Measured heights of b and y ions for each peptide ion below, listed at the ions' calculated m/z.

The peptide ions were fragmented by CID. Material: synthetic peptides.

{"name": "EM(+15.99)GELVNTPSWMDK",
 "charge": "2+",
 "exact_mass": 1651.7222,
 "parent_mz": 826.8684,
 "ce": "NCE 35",
 "peaks": [[262.140, 31, "y2"], [277.085, 16, "b2"], [334.107, 9, "b3"], [393.180, 101, "y3"], [463.149, 26, "b4"], [489.721, 3, "y8²⁺"], [576.233, 53, "b5"], [579.260, 48, "y4"], [660.319, 5, "y11²⁺"], [666.292, 22, "y5"], [675.302, 111, "b6"], [762.347, 29, "y13²⁺"], [763.344, 786, "y6"], [789.345, 88, "b7"], [864.392, 390, "y7"], [890.392, 106, "b8"], [978.435, 999, "y8"], [1074.477, 8, "b10"], [1077.503, 458, "y9"], [1190.587, 250, "y10"], [1260.557, 26, "b11"], [1319.630, 17, "y11"], [1376.651, 140, "y12"], [1391.597, 22, "b12"], [1506.624, 38, "b13"], [1523.687, 1, "y13"]]}

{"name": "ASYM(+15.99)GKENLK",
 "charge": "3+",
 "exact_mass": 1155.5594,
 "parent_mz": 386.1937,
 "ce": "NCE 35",
 "peaks": [[147.113, 4, "y1"], [159.076, 72, "b2"], [187.624, 1, "y3²⁺"], [252.145, 1, "y4²⁺"], [260.197, 1, "y2"], [316.192, 2, "y5²⁺"], [322.140, 1, "b3"], [327.649, 2, "b6²⁺"], [344.703, 12, "y6²⁺"], [374.240, 53, "y3"], [392.171, 1, "b7²⁺"], [418.221, 35, "y7²⁺"], [469.175, 5, "b4"], [499.752, 999, "y8²⁺"], [503.282, 6, "y4"], [505.734, 8, "b9²⁺"], [526.197, 6, "b5"], [543.268, 584, "y9²⁺"], [631.377, 1, "y5"], [654.292, 1, "b6"], [688.399, 4, "y6"], [783.334, 1, "b7"], [835.434, 1, "y7"], [897.377, 1, "b8"]]}

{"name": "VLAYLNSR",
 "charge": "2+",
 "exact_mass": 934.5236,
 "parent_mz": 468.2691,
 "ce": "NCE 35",
 "peaks": [[175.119, 12, "y1"], [213.160, 322, "b2"], [245.143, 2, "y4²⁺"], [262.151, 24, "y2"], [284.197, 125, "b3"], [326.674, 1, "y5²⁺"], [362.193, 36, "y6²⁺"], [376.194, 132, "y3"], [418.735, 70, "y7²⁺"], [447.260, 81, "b4"], [489.278, 171, "y4"], [560.344, 56, "b5"], [652.341, 246, "y5"], [674.387, 9, "b6"], [723.378, 999, "y6"], [761.419, 5, "b7"], [836.462, 25, "y7"]]}

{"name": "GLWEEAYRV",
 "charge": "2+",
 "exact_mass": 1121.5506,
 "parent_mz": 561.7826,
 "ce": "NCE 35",
 "peaks": [[171.113, 7, "b2"], [274.187, 73, "y2"], [319.169, 2, "y5²⁺"], [357.192, 35, "b3"], [437.251, 88, "y3"], [476.730, 340, "y7²⁺"], [486.235, 46, "b4"], [503.243, 999, "b8²⁺"], [508.288, 78, "y4"], [533.272, 20, "y8²⁺"], [615.277, 36, "b5"], [637.330, 96, "y5"], [686.314, 57, "b6"], [766.373, 87, "y6"], [849.378, 78, "b7"], [952.452, 37, "y7"], [1005.479, 105, "b8"]]}